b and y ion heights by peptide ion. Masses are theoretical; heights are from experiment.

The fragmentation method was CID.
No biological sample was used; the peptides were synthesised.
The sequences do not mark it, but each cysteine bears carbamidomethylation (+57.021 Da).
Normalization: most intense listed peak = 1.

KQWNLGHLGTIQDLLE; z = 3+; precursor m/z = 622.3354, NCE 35
mass=222.124, height=0.001 "b3++" | mass=257.161, height=0.001 "b2" | mass=261.145, height=0.066 "y2" | mass=279.145, height=0.001 "b4++" | mass=335.687, height=0.001 "b5++" | mass=364.198, height=0.001 "b6++" | mass=374.229, height=0.004 "y3" | mass=432.727, height=0.004 "b7++" | mass=443.240, height=0.001 "b3" | mass=489.255, height=0.013 "y4"
mass=489.269, height=0.013 "b8++" | mass=517.780, height=0.003 "b9++" | mass=557.283, height=0.003 "b4" | mass=568.304, height=0.023 "b10++" | mass=569.809, height=0.003 "y10++" | mass=598.320, height=0.003 "y11++" | mass=624.846, height=0.002 "b11++" | mass=654.862, height=0.002 "y12++" | mass=670.367, height=0.002 "b5" | mass=688.875, height=0.056 "b12++"
mass=711.883, height=0.002 "y13++" | mass=727.389, height=0.002 "b6" | mass=730.398, height=0.003 "y6" | mass=746.389, height=0.089 "b13++" | mass=802.931, height=1.000 "b14++" | mass=831.446, height=0.003 "y7" | mass=859.473, height=0.729 "b15++" | mass=864.448, height=0.001 "b7" | mass=868.952, height=0.008 "y15++" | mass=888.467, height=0.002 "y8"
mass=977.532, height=0.001 "b8" | mass=1001.551, height=0.002 "y9" | mass=1034.553, height=0.001 "b9" | mass=1135.601, height=0.001 "b10" | mass=1138.610, height=0.001 "y10" | mass=1195.632, height=0.001 "y11" | mass=1248.685, height=0.001 "b11" | mass=1308.716, height=0.001 "y12" | mass=1422.759, height=0.001 "y13"

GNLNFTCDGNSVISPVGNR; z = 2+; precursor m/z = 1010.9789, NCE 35
mass=285.156, height=0.003 "b3" | mass=289.162, height=0.004 "y2" | mass=346.183, height=0.066 "y3" | mass=399.199, height=0.011 "b4" | mass=445.252, height=0.010 "y4" | mass=464.764, height=0.008 "y9++" | mass=521.786, height=0.004 "y10++" | mass=542.305, height=0.330 "y5" | mass=546.267, height=0.034 "b5" | mass=550.296, height=0.007 "y11++"
mass=629.337, height=1.000 "y6" | mass=647.315, height=0.025 "b6" | mass=738.349, height=0.017 "y14++" | mass=742.421, height=0.313 "y7" | mass=807.345, height=0.042 "b7" | mass=841.489, height=0.108 "y8" | mass=868.905, height=0.030 "y16++" | mass=922.372, height=0.107 "b8" | mass=925.447, height=0.071 "y17++" | mass=928.521, height=0.117 "y9"
mass=979.394, height=0.170 "b9" | mass=982.468, height=0.050 "y18++" | mass=1042.564, height=0.051 "y10" | mass=1093.437, height=0.032 "b10" | mass=1099.585, height=0.179 "y11" | mass=1180.469, height=0.026 "b11" | mass=1214.612, height=0.130 "y12" | mass=1279.537, height=0.081 "b12" | mass=1374.643, height=0.201 "y13" | mass=1392.621, height=0.270 "b13"
mass=1475.691, height=0.127 "y14" | mass=1479.653, height=0.096 "b14" | mass=1576.706, height=0.003 "b15" | mass=1622.759, height=0.036 "y15" | mass=1675.774, height=0.051 "b16" | mass=1846.839, height=0.024 "b18"

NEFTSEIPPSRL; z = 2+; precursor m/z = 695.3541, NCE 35
mass=244.093, height=0.014 "b2" | mass=288.203, height=0.014 "y2" | mass=375.235, height=0.004 "y3" | mass=391.161, height=0.034 "b3" | mass=406.237, height=0.002 "y7++" | mass=472.288, height=0.039 "y4" | mass=492.209, height=0.029 "b4" | mass=500.277, height=0.002 "y9++" | mass=569.341, height=1.000 "y5" | mass=573.811, height=0.046 "y10++"
mass=579.241, height=0.011 "b5" | mass=629.807, height=0.186 "b11++" | mass=638.333, height=0.037 "y11++" | mass=682.425, height=0.090 "y6" | mass=708.284, height=0.045 "b6" | mass=811.467, height=0.027 "y7" | mass=821.368, height=0.417 "b7" | mass=898.499, height=0.048 "y8" | mass=918.420, height=0.024 "b8" | mass=999.547, height=0.049 "y9"
mass=1015.473, height=0.005 "b9" | mass=1102.505, height=0.016 "b10" | mass=1146.615, height=0.034 "y10" | mass=1258.606, height=0.002 "b11" | mass=1275.658, height=0.001 "y11"

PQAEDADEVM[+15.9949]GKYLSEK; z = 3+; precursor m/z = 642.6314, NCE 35
mass=226.119, height=0.116 "b2" | mass=276.155, height=0.021 "y2" | mass=297.156, height=0.037 "b3" | mass=363.187, height=0.045 "y3" | mass=384.219, height=0.002 "y6++" | mass=412.729, height=0.023 "y7++" | mass=426.198, height=0.033 "b4" | mass=476.271, height=0.023 "y4" | mass=486.247, height=0.055 "y8++" | mass=535.781, height=0.180 "y9++"
mass=541.225, height=0.081 "b5" | mass=600.302, height=0.123 "y10++" | mass=612.262, height=0.030 "b6" | mass=639.335, height=0.004 "y5" | mass=657.816, height=0.027 "y11++" | mass=693.334, height=0.161 "y12++" | mass=725.811, height=0.008 "b13++" | mass=727.289, height=0.099 "b7" | mass=750.848, height=0.110 "y13++" | mass=767.430, height=0.044 "y6"
mass=782.353, height=0.004 "b14++" | mass=815.369, height=0.077 "y14++" | mass=824.451, height=0.100 "y7" | mass=825.869, height=0.044 "b15++" | mass=850.888, height=1.000 "y15++" | mass=856.332, height=0.079 "b8" | mass=890.391, height=0.029 "b16++" | mass=914.917, height=0.114 "y16++" | mass=955.400, height=0.037 "b9" | mass=971.487, height=0.064 "y8"
mass=1070.555, height=0.009 "y9" | mass=1102.436, height=0.009 "b10" | mass=1159.457, height=0.004 "b11" | mass=1199.598, height=0.016 "y10" | mass=1314.625, height=0.003 "y11" | mass=1385.662, height=0.001 "y12" | mass=1500.689, height=0.002 "y13"

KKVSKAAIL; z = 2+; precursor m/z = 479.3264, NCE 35
mass=222.152, height=0.027 "b4++" | mass=245.186, height=0.043 "y2" | mass=257.197, height=0.066 "b2" | mass=258.181, height=0.010 "y5++" | mass=286.200, height=0.002 "b5++" | mass=316.223, height=0.009 "y3" | mass=321.719, height=0.011 "b6++" | mass=351.231, height=0.003 "y7++" | mass=356.266, height=0.056 "b3" | mass=357.237, height=0.031 "b7++"
mass=387.260, height=0.021 "y4" | mass=413.779, height=1.000 "b8++" | mass=415.279, height=0.313 "y8++" | mass=443.298, height=0.052 "b4" | mass=515.355, height=0.016 "y5" | mass=571.393, height=0.068 "b5" | mass=602.387, height=0.097 "y6" | mass=642.430, height=0.042 "b6" | mass=701.456, height=0.265 "y7" | mass=713.467, height=0.057 "b7"
mass=826.551, height=0.032 "b8" | mass=829.551, height=0.337 "y8"

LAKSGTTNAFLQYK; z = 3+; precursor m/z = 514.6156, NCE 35
mass=147.113, height=0.004 "y1" | mass=157.115, height=0.010 "b3++" | mass=185.128, height=0.050 "b2" | mass=229.142, height=0.013 "b5++" | mass=276.163, height=0.033 "y4++" | mass=310.176, height=0.102 "y2" | mass=313.223, height=0.045 "b3" | mass=330.190, height=0.032 "b7++" | mass=349.697, height=0.081 "y5++" | mass=385.216, height=0.070 "y6++"
mass=387.211, height=0.105 "b8++" | mass=400.255, height=0.028 "b4" | mass=422.730, height=0.265 "b9++" | mass=438.235, height=0.150 "y3" | mass=442.237, height=0.110 "y7++" | mass=457.277, height=0.048 "b5" | mass=496.264, height=1.000 "b10++" | mass=543.285, height=0.030 "y9++" | mass=551.319, height=0.385 "y4" | mass=552.806, height=0.170 "b11++"
mass=558.325, height=0.044 "b6" | mass=615.312, height=0.050 "y11++" | mass=616.835, height=0.076 "b12++" | mass=659.372, height=0.115 "b7" | mass=679.359, height=0.213 "y12++" | mass=698.367, height=0.487 "b13++" | mass=698.387, height=0.487 "y5" | mass=714.878, height=0.163 "y13++" | mass=769.424, height=0.105 "y6" | mass=773.415, height=0.035 "b8"
mass=844.452, height=0.059 "b9" | mass=883.467, height=0.045 "y7" | mass=984.515, height=0.003 "y8" | mass=991.521, height=0.009 "b10" | mass=1085.563, height=0.001 "y9" | mass=1104.605, height=0.005 "b11"

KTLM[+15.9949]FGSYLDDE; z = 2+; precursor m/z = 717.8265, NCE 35
mass=230.150, height=0.013 "b2" | mass=263.087, height=0.245 "y2" | mass=343.234, height=0.055 "b3" | mass=378.114, height=0.208 "y3" | mass=391.199, height=0.010 "b7++" | mass=490.269, height=0.248 "b4" | mass=491.198, height=0.311 "y4" | mass=529.273, height=0.100 "b9++" | mass=586.786, height=0.223 "b10++" | mass=637.338, height=0.307 "b5"
mass=644.300, height=1.000 "b11++" | mass=654.262, height=0.308 "y5" | mass=694.359, height=0.205 "b6" | mass=741.294, height=0.067 "y6" | mass=781.391, height=0.357 "b7" | mass=798.315, height=0.284 "y7" | mass=944.455, height=0.669 "b8" | mass=945.384, height=0.660 "y8" | mass=1057.539, height=0.972 "b9" | mass=1092.419, height=0.131 "y9"
mass=1172.566, height=0.593 "b10" | mass=1205.503, height=0.043 "y10" | mass=1287.593, height=0.156 "b11" | mass=1306.551, height=0.005 "y11"

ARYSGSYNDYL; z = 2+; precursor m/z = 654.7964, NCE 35
mass=228.146, height=0.024 "b2" | mass=268.135, height=0.006 "b5++" | mass=295.165, height=0.095 "y2" | mass=391.209, height=0.024 "b3" | mass=393.182, height=0.049 "b7++" | mass=410.192, height=0.032 "y3" | mass=450.204, height=0.038 "b8++" | mass=478.241, height=0.053 "b4" | mass=507.717, height=0.143 "b9++" | mass=524.235, height=0.104 "y4"
mass=535.262, height=0.031 "b5" | mass=589.249, height=1.000 "b10++" | mass=619.278, height=0.024 "y10++" | mass=622.294, height=0.156 "b6" | mass=687.298, height=0.027 "y5" | mass=774.330, height=0.010 "y6" | mass=785.358, height=0.099 "b7" | mass=831.352, height=0.016 "y7" | mass=899.401, height=0.080 "b8" | mass=918.384, height=0.026 "y8"
mass=1014.428, height=0.349 "b9" | mass=1081.447, height=0.035 "y9" | mass=1177.491, height=0.064 "b10"

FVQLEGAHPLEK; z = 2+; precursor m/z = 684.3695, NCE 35
mass=247.144, height=0.105 "b2" | mass=276.155, height=0.064 "y2" | mass=375.203, height=0.338 "b3" | mass=376.208, height=0.094 "y7++" | mass=389.239, height=0.057 "y3" | mass=440.730, height=0.016 "y8++" | mass=486.292, height=1.000 "y4" | mass=488.287, height=0.146 "b4" | mass=490.253, height=0.005 "b9++" | mass=497.272, height=0.013 "y9++"
mass=546.795, height=0.007 "b10++" | mass=561.301, height=0.413 "y10++" | mass=610.835, height=0.129 "y11++" | mass=611.317, height=0.129 "b11++" | mass=617.329, height=0.210 "b5" | mass=623.351, height=0.325 "y5" | mass=674.351, height=0.060 "b6" | mass=694.388, height=0.098 "y6" | mass=745.388, height=0.138 "b7" | mass=751.410, height=0.999 "y7"
mass=880.452, height=0.645 "y8" | mass=882.447, height=0.821 "b8" | mass=979.500, height=0.016 "b9" | mass=993.536, height=0.599 "y9" | mass=1092.584, height=0.123 "b10" | mass=1121.595, height=0.194 "y10" | mass=1220.663, height=0.008 "y11" | mass=1221.626, height=0.168 "b11"

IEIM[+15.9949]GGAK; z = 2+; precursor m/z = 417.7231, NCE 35
mass=147.113, height=0.007 "y1" | mass=218.150, height=0.004 "y2" | mass=240.118, height=0.001 "y5++" | mass=243.134, height=0.447 "b2" | mass=275.171, height=0.004 "y3" | mass=296.660, height=0.021 "y6++" | mass=332.193, height=0.033 "y4" | mass=356.218, height=0.023 "b3" | mass=361.181, height=0.008 "y7++" | mass=479.228, height=0.094 "y5"
mass=503.253, height=0.015 "b4" | mass=560.275, height=0.003 "b5" | mass=592.312, height=1.000 "y6" | mass=617.296, height=0.003 "b6" | mass=688.333, height=0.013 "b7" | mass=721.355, height=0.173 "y7"

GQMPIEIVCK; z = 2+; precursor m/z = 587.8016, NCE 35
mass=186.087, height=0.175 "b2" | mass=307.143, height=0.039 "y2" | mass=317.128, height=0.208 "b3" | mass=324.673, height=0.001 "y5++" | mass=381.215, height=0.002 "y6++" | mass=406.212, height=0.062 "y3" | mass=414.181, height=0.002 "b4" | mass=429.741, height=0.032 "y7++" | mass=495.262, height=0.325 "y8++" | mass=519.296, height=0.047 "y4"
mass=527.265, height=0.016 "b5" | mass=559.291, height=0.027 "y9++" | mass=648.339, height=0.040 "y5" | mass=656.307, height=0.028 "b6" | mass=761.423, height=0.015 "y6" | mass=769.391, height=0.048 "b7" | mass=858.475, height=1.000 "y7" | mass=868.460, height=0.045 "b8" | mass=989.516, height=0.341 "y8" | mass=1028.490, height=0.040 "b9"